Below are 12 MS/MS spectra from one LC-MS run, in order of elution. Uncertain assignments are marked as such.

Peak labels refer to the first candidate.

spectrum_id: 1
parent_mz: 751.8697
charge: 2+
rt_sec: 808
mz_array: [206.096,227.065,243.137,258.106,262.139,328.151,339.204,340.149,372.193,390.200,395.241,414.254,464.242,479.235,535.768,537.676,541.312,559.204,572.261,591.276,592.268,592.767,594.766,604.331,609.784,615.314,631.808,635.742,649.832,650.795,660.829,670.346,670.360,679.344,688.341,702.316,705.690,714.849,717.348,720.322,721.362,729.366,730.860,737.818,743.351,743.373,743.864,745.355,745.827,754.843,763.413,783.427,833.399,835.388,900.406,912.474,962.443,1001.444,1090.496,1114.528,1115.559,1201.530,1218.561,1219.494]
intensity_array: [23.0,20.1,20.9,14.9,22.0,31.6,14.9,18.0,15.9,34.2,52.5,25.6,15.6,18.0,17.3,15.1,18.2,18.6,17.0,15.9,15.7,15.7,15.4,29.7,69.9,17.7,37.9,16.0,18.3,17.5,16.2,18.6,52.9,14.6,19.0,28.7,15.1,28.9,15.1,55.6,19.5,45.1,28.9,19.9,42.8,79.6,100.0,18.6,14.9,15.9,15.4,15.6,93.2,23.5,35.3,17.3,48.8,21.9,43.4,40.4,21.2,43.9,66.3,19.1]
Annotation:
m/z 591.276: y5
m/z 720.322: y6 +E
m/z 833.399: y7 +L
m/z 962.443: y8 +E
m/z 1090.496: y9 +Q
m/z 1218.561: y10 +Q
m/z 609.784: y10^2
m/z 541.312: b4
m/z 670.346: b5 +E
m/z 783.427: b6 +L
m/z 912.474: b7 +E
m/z 702.316: y6-H2O
m/z 1201.530: y10-NH3
m/z 650.795: y11-NH3^2
m/z 395.241: b3-H2O
m/z 743.373: precursor-NH3^2
Proposed peptide: K[Carbamidomethyl]VQQELEESAER
Match probability: 40%
Lower-ranked matches: n/a
Observed mass: 1501.725 Da

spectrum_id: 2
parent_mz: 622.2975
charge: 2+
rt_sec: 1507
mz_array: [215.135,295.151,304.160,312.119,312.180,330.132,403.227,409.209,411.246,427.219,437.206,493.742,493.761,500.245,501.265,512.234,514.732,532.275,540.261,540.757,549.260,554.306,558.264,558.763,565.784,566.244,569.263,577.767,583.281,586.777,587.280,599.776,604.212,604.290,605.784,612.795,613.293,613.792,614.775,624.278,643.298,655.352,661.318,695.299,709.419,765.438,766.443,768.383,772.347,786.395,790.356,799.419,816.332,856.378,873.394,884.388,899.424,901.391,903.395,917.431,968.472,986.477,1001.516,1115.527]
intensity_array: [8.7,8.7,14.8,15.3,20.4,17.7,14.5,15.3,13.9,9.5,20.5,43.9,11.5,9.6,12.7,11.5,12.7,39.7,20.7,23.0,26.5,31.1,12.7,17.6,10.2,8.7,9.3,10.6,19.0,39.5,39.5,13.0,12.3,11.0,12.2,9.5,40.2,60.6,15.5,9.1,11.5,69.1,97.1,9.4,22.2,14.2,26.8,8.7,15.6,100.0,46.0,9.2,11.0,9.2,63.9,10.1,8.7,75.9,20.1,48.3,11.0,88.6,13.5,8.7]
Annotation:
m/z 304.160: y2 +ER
m/z 403.227: y3 +V
m/z 532.275: y4 +E
m/z 661.318: y5 +E
m/z 790.356: y6 +E
m/z 873.394: y7 +T[Dehydrated]
m/z 437.206: y7^2
m/z 986.477: y8 +L
m/z 493.742: y8^2
m/z 1115.527: y9 +E
m/z 558.264: y9^2
m/z 586.777: y10^2 +G
m/z 583.281: b6
m/z 643.298: y5-H2O
m/z 772.347: y6-H2O
m/z 856.378: y7-NH3
m/z 968.472: y8-H2O
m/z 549.260: y9-H2O^2
m/z 577.767: y10-H2O^2
m/z 613.293: precursor-H2O^2
m/z 613.792: precursor-NH3^2
m/z 558.763: y9^2 M+1
m/z 587.280: y10^2 M+1
Proposed peptide: AGELT[Dehydrated]EEEVER
Match probability: 85%
Lower-ranked matches: n/a
Theoretical neutral mass: 1242.5728 Da; Observed mass: 1242.580 Da

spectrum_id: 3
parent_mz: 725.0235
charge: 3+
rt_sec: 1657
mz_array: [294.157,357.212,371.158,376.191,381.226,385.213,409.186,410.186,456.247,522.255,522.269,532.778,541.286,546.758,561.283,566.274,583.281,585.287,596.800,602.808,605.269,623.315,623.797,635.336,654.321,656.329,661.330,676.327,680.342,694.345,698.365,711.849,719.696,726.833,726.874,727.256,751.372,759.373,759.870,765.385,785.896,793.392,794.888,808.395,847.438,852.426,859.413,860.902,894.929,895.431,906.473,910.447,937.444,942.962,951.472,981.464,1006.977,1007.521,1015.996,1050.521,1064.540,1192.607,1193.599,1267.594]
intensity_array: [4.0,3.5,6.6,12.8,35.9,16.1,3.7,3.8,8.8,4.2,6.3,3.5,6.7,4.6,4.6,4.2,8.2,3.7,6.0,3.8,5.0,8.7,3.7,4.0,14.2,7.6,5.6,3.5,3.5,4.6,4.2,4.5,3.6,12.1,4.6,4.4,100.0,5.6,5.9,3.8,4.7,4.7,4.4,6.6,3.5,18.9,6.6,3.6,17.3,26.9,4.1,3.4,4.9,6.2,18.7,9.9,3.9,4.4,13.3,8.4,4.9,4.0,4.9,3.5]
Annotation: nothing assigned
Proposed peptide: no confident match
Observed mass: 2172.049 Da

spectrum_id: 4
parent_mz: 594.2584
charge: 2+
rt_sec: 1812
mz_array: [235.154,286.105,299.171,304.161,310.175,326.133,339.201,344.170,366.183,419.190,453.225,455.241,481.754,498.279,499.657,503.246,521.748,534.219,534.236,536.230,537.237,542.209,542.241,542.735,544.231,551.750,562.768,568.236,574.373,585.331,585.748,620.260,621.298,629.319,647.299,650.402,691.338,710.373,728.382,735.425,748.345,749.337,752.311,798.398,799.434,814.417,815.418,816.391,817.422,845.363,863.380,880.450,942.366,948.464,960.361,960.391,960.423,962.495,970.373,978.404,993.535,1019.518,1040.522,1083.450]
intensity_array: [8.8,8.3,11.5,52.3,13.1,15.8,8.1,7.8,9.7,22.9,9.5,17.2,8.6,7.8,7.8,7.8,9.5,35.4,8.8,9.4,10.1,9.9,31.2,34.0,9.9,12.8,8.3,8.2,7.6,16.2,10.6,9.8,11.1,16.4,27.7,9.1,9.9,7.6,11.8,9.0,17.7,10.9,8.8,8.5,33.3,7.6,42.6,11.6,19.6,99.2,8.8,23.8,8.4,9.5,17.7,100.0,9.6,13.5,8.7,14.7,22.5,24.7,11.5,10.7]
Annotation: nothing assigned
Proposed peptide: not identified
Observed mass: 1186.502 Da

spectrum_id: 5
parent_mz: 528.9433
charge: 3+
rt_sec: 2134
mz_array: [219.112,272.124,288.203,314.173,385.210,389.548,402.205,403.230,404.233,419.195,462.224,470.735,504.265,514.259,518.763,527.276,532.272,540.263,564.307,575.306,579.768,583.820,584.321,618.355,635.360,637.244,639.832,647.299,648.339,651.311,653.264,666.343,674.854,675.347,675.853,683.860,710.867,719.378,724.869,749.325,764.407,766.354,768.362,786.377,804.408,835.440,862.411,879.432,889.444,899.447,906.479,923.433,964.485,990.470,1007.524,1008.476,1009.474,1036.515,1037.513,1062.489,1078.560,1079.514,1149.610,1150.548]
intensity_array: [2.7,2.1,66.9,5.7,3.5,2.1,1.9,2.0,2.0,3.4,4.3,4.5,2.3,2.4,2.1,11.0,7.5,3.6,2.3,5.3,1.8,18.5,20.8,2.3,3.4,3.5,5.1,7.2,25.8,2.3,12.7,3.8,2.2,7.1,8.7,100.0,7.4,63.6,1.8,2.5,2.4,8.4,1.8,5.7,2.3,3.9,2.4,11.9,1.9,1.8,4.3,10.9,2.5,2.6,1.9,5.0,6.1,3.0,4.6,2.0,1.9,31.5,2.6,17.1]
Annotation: nothing assigned
Proposed peptide: no peptide assigned
Observed mass: 1583.808 Da

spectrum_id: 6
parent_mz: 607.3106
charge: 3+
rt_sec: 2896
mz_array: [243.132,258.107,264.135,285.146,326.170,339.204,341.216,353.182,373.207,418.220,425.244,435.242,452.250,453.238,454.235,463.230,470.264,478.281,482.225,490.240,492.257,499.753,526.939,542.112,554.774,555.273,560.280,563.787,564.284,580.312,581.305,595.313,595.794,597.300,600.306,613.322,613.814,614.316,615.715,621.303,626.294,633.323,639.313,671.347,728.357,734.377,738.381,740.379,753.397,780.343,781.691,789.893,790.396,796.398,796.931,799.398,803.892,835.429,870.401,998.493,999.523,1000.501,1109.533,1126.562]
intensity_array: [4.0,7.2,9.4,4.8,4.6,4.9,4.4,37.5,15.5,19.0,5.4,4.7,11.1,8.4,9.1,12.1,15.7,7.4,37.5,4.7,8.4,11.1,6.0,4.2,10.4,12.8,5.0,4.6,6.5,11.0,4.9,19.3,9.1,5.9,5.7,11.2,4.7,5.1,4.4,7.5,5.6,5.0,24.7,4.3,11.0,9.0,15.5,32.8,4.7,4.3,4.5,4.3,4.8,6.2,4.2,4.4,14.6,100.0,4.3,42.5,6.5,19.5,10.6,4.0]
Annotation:
m/z 373.207: y3 +PEK
m/z 639.313: y5 +EH
m/z 738.381: y6 +V
m/z 835.429: y7 +P
m/z 418.220: y7^2
m/z 998.493: y8 +Y
m/z 499.753: y8^2
m/z 1126.562: y9 +Q
m/z 563.787: y9^2
m/z 613.322: y10^2 +V
m/z 734.377: y12^2 +EL
m/z 353.182: b3 +[Glu->pyro-Glu]-ELQ
m/z 482.225: b4 +E
m/z 595.313: b5 +L
m/z 492.257: y4-H2O
m/z 621.303: y5-H2O
m/z 1109.533: y9-NH3
m/z 554.774: y9-H2O^2
m/z 555.273: y9-NH3^2
m/z 789.893: y13-NH3^2
m/z 454.235: a4
m/z 258.107: internal QE
m/z 326.170: internal PVE
m/z 463.230: internal PVEH
m/z 470.264: internal QELV
m/z 790.396: y13-NH3^2 M+1
Proposed peptide: [Glu->pyro-Glu]-ELQELVQYPVEHPEK
Match probability: 75%
Lower-ranked matches: n/a
Observed mass: 1818.910 Da

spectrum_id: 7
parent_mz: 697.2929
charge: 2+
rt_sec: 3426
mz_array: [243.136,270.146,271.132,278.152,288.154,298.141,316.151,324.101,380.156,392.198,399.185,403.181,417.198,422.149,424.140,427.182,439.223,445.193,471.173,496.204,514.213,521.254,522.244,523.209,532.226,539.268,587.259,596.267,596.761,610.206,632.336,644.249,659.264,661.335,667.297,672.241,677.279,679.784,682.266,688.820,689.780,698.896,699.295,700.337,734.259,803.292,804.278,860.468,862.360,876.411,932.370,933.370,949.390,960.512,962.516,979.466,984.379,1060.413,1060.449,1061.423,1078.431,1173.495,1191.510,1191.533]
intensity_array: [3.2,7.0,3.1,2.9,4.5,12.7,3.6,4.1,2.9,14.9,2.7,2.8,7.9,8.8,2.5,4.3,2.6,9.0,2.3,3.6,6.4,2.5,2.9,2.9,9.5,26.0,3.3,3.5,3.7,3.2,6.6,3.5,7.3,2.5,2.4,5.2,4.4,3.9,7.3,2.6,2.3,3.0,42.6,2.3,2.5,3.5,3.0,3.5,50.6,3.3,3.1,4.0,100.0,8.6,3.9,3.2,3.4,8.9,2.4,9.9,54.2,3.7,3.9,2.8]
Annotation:
m/z 278.152: y2 +MK
m/z 392.198: y3 +N
m/z 539.268: y4 +F
m/z 699.295: y5 +C[Carbamidomethyl]
m/z 862.360: y6 +Y
m/z 949.390: y7 +S
m/z 1078.431: y8 +E
m/z 1191.510: y9 +L
m/z 596.267: y9^2
m/z 316.151: b3 +N[Deamidated]SL
m/z 445.193: b4 +E
m/z 532.226: b5 +S
m/z 521.254: y4-H2O
m/z 522.244: y4-NH3
m/z 682.266: y5-NH3
m/z 932.370: y7-NH3
m/z 1060.413: y8-H2O
m/z 1173.495: y9-H2O
m/z 587.259: y9-H2O^2
m/z 298.141: b3-H2O
m/z 427.182: b4-H2O
m/z 514.213: b5-H2O
m/z 677.279: b6-H2O
m/z 984.379: b8-H2O
m/z 288.154: a3
m/z 417.198: a4
m/z 243.136: internal LE
m/z 324.101: internal YC[Carbamidomethyl]
m/z 422.149: internal C[Carbamidomethyl]FN
m/z 471.173: internal YC[Carbamidomethyl]F
m/z 1061.423: y8-H2O M+1
Proposed peptide: N[Deamidated]SLESYC[Carbamidomethyl]FNMK
Match probability: 99%
Lower-ranked matches: n/a
Theoretical neutral mass: 1392.5690 Da; Observed mass: 1392.571 Da

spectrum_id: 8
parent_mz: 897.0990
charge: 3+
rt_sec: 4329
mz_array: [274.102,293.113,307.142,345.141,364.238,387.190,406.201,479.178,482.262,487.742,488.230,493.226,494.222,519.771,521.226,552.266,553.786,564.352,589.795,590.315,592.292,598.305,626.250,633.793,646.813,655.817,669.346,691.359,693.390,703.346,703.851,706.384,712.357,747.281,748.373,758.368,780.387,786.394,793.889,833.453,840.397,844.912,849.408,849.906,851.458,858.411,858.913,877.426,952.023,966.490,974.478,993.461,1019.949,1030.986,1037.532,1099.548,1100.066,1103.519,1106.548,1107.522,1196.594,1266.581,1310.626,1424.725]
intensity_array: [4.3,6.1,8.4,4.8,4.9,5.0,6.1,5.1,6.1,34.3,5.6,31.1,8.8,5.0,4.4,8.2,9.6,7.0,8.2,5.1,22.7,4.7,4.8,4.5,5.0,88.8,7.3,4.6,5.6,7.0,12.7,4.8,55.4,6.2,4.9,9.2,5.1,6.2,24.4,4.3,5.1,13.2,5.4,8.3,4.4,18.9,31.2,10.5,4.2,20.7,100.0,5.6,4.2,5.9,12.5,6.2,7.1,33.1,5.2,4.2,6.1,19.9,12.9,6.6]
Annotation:
m/z 307.142: y2 +C[Carbamidomethyl]K
m/z 493.226: y3 +W
m/z 592.292: y4 +V
m/z 877.426: y7 +GDI
m/z 974.478: y8 +P
m/z 487.742: y8^2
m/z 1103.519: y9 +E
m/z 552.266: y9^2
m/z 1266.581: y10 +Y
m/z 633.793: y10^2
m/z 851.458: b8
m/z 966.490: b9 +D
m/z 1037.532: b10 +A
m/z 1310.626: b13 +SGE
m/z 406.201: b4-NH3
m/z 833.453: b8-H2O
m/z 1106.548: b11-H2O
m/z 1107.522: b11-NH3
m/z 274.102: internal DAS
m/z 293.113: internal YE
m/z 345.141: internal ASGE
m/z 387.190: internal SIDA
m/z 482.262: internal PGDIV
Proposed peptide: TIQ[Ammonia-loss]PVESIDASGELYEPGDIVWC[Carbamidomethyl]K
Match probability: 35%
Lower-ranked matches: n/a
Observed mass: 2688.275 Da

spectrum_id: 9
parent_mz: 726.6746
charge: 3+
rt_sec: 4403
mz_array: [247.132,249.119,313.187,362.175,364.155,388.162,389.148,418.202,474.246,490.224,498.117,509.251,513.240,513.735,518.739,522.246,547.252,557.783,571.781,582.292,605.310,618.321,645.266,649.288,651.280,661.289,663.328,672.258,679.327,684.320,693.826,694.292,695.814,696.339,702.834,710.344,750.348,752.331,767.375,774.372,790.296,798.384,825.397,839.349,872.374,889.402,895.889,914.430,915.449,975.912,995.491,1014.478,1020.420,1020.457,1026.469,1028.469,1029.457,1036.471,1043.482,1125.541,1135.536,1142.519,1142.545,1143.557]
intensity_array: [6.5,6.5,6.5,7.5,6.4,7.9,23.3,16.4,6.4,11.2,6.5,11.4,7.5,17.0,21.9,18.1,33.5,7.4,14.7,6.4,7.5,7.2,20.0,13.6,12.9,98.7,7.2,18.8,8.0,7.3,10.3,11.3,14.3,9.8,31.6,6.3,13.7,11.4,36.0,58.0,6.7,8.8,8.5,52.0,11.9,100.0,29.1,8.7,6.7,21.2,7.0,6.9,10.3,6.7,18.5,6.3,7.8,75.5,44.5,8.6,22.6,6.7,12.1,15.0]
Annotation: nothing assigned
Proposed peptide: unidentified
Observed mass: 2177.002 Da

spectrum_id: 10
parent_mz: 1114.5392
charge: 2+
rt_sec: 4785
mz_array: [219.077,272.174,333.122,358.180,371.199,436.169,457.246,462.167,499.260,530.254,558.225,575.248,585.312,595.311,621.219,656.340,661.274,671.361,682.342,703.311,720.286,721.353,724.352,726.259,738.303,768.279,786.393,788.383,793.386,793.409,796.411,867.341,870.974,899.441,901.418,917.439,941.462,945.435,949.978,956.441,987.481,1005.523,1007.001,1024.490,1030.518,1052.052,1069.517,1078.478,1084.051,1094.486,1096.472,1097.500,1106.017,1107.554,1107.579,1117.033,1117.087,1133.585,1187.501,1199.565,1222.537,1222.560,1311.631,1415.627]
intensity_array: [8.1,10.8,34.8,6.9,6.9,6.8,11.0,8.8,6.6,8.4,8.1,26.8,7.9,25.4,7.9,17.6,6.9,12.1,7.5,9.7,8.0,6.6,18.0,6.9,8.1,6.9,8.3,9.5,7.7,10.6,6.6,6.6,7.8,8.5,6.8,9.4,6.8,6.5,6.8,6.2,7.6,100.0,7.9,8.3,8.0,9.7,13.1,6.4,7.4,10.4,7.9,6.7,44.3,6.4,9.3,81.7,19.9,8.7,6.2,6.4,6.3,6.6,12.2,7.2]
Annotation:
m/z 272.174: y2 +PR
m/z 595.311: y4 +WH
m/z 724.352: y5 +E
m/z 1005.523: y8 +PLA
m/z 1133.585: y9 +Q
m/z 1007.001: y16^2
m/z 867.341: b7
m/z 1094.486: b9 +NL
m/z 1222.537: b10 +Q
m/z 793.386: y13-H2O^2
m/z 1415.627: b12-NH3
Proposed peptide: VN[Deamidated]FFDDQNLQPLAEWHPR at M+1
Match probability: 30%
Lower-ranked matches: VNFFDDQ[Deamidated]NLQPLAEWHPR at M+1 [30%]; VNFFDDQN[Deamidated]LQPLAEWHPR at M+1 [15%]
Observed mass: 2227.064 Da (M+1 peak)

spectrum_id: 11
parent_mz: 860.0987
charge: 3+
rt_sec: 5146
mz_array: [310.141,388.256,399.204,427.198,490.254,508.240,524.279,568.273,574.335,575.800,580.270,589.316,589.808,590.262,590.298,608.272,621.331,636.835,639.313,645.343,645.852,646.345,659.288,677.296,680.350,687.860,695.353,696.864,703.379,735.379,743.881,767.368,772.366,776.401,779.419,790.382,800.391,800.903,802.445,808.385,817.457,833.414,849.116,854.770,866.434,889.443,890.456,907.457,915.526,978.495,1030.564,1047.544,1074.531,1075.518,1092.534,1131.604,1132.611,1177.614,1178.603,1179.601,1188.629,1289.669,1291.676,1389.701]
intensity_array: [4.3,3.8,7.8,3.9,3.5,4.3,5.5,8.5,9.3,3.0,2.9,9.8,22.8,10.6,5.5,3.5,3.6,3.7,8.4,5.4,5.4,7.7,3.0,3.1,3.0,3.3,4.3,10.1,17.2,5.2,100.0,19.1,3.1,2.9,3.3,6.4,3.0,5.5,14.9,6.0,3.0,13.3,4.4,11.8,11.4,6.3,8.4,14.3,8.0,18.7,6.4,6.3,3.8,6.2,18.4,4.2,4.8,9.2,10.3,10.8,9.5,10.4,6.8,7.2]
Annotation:
m/z 568.273: y4
m/z 639.313: y5 +A
m/z 767.368: y6 +Q
m/z 866.434: y7 +V
m/z 1177.614: y10 +PTL
m/z 589.316: y10^2
m/z 1389.701: y12 +PD
m/z 695.353: y12^2
m/z 743.881: y13^2 +P
m/z 800.903: y14^2 +N
m/z 608.272: b5
m/z 808.385: b7 +SL
m/z 907.457: b8 +V
m/z 978.495: b9 +A
m/z 1092.534: b10 +N
m/z 427.198: b4-H2O
m/z 590.262: b5-H2O
m/z 677.296: b6-H2O
m/z 790.382: b7-H2O
m/z 889.443: b8-H2O
m/z 1074.531: b10-H2O
m/z 1075.518: b10-NH3
m/z 310.141: internal PPD
m/z 508.240: internal PPDPT
Proposed peptide: EPAFYSLVANPPDPTLVQATYQ[Deamidated]R
Match probability: 95%
Lower-ranked matches: n/a
Theoretical neutral mass: 2577.2751 Da; Observed mass: 2577.274 Da

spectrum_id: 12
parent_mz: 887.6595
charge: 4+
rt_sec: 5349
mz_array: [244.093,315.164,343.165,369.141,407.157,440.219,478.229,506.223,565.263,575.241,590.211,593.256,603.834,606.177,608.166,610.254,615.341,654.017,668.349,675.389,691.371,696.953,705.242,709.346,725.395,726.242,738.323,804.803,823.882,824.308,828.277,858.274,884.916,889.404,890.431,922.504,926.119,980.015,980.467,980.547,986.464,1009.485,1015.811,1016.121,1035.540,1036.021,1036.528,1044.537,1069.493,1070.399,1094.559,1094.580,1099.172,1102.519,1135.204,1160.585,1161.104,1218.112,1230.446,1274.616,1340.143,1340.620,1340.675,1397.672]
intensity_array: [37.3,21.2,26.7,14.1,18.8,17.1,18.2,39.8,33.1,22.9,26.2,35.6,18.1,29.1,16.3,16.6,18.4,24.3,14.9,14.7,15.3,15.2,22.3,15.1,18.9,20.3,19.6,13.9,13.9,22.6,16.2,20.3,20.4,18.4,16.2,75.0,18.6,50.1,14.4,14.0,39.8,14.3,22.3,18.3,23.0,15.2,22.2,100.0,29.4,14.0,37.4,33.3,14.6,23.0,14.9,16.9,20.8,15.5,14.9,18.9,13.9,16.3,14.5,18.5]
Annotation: nothing assigned
Proposed peptide: no reliable match
Observed mass: 3546.609 Da

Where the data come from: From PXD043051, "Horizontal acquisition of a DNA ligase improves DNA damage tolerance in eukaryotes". Taxon: Adineta vaga. Sample conditions: material: whole animal soluble protein extract. Digestion enzyme: trypsin. Instrument = timsTOF Pro.